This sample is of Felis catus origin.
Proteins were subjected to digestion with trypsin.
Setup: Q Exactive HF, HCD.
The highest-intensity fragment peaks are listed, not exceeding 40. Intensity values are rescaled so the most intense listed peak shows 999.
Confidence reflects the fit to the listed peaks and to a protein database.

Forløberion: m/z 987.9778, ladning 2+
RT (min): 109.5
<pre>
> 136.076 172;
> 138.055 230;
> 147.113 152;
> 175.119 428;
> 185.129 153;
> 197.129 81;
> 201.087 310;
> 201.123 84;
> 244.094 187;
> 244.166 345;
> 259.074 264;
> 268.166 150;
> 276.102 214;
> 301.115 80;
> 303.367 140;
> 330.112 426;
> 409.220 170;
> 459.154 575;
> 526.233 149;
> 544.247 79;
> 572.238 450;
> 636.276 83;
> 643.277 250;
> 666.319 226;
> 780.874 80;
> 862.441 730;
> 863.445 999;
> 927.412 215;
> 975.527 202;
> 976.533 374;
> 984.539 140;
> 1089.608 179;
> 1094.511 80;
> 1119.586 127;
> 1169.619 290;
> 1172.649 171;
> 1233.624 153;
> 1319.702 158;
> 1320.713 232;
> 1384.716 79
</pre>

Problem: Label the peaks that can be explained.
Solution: 175.119 (y1 +R); 636.276 (y5); 1119.586 (y10); 1233.624 (y11 +N); 259.074 (b2 +[Gln->pyro-Glu]-QM[Oxidation]); 330.112 (b3 +A); 459.154 (b4 +E); 572.238 (b5 +I); 643.277 (b6 +A); 1169.619 (y11-CH4SO); 544.247 (a5)

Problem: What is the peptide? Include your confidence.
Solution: [Gln->pyro-Glu]-QM[Oxidation]AEIAVNAVLTVADM[Oxidation]QR
Reliability: 0.99